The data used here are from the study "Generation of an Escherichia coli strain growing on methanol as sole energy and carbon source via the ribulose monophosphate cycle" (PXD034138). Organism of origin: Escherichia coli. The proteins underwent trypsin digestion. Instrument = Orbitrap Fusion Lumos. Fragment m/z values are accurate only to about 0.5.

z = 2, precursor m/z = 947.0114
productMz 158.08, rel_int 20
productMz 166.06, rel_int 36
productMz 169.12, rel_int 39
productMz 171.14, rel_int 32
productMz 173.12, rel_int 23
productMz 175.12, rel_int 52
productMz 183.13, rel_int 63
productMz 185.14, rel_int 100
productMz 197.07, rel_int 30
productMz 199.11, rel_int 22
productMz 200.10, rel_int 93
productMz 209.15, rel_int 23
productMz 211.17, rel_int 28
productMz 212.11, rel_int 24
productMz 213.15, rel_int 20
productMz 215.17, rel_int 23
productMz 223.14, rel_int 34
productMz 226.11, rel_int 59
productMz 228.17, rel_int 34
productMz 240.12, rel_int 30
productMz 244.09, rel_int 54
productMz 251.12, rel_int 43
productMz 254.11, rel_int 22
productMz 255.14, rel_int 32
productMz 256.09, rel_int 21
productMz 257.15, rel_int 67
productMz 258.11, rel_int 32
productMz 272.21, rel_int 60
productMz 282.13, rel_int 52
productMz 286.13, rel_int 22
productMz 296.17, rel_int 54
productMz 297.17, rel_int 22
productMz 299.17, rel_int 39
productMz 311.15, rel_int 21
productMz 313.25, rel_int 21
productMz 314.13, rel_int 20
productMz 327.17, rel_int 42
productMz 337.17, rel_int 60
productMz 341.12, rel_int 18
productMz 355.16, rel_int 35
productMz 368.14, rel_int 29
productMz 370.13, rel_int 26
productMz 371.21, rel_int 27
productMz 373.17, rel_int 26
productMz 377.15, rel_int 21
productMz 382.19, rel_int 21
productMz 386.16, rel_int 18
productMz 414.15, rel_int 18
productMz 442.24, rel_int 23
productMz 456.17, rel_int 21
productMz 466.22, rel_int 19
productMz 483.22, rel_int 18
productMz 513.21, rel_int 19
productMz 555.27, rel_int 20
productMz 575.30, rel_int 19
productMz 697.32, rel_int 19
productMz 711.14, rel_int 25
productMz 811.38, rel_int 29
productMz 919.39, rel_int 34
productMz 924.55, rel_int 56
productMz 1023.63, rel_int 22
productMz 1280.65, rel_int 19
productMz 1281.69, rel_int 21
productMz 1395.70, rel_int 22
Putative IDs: {"AQGIQDEQVLNALAAVPR": 0.99}
Modified residues: none
Theoretical neutral mass: 1892.0116 Da
Cleavages seen: 14 of 17
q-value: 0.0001
Precursor neutral mass: 1892.008 Da
Order not fixed by the main ion series: A1-Q2, E7-Q8, A12-L13
Annotated peaks: 158.08 [y1-NH3], 175.12 [y1], 183.13 [b2-NH3], 200.10 [b2], 240.12 [b3-NH3], 254.11 [y2-H2O], 255.14 [y2-NH3], 257.15 [b3], 272.21 [y2], 370.13 [b4], 371.21 [y3], 442.24 [y4], 513.21 [y5], 697.32 [y7], 811.38 [y8], 924.55 [y9], 1023.63 [y10], 1280.65 [y12], 1395.70 [y13]